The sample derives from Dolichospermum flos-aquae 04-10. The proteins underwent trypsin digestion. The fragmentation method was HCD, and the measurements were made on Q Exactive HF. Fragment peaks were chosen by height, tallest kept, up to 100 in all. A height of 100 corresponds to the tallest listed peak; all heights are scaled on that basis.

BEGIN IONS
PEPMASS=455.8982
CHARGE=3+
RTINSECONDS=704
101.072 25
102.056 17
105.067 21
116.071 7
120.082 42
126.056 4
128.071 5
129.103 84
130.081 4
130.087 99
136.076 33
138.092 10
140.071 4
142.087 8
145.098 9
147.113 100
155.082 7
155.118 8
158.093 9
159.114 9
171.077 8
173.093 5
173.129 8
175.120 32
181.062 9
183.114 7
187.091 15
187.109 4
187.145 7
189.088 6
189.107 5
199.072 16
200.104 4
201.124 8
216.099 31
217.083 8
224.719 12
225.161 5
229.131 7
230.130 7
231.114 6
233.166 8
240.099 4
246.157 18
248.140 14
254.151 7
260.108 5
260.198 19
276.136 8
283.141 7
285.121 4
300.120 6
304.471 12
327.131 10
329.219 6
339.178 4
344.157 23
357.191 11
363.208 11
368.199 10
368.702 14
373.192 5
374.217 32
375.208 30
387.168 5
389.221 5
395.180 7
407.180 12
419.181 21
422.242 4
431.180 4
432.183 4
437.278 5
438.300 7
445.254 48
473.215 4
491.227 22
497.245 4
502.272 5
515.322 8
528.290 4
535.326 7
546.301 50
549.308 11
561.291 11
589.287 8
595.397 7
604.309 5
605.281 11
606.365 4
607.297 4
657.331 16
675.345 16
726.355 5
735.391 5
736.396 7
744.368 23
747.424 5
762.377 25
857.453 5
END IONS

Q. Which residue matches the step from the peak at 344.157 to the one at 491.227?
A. A residue mass of 147.068, that of phenylalanine (F), matches the observed gap of 147.070.

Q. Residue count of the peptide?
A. 12 residues long.

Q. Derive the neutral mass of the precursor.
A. 1364.673 Da, obtained as 3 × (m/z − 1.00728).

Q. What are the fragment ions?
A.
546.301,y5
445.254,y4
120.082,immonium F
374.217,y3
175.120,y1
216.099,b2
101.072,immonium Q
762.377,y7
344.157,b3
744.368,y7-18
491.227,b4
246.157,y2
102.056,immonium E
675.345,y6
199.072,b2-17
657.331,y6-18
357.191,y3-17
327.131,b3-17
158.093,y1-17
229.131,y2-17
389.221,QFL internal
857.453,y8-18
604.309,b5
473.215,b4-18
528.290,y5-18

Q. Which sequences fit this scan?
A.
1) SQQFLSETAQAR - high

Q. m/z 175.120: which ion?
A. m/z 175.120 is labelled y1, which refers to the last residue (R), charge 1+.

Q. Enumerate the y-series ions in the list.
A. y1, y2, y3, y4, y5, y6 and y7.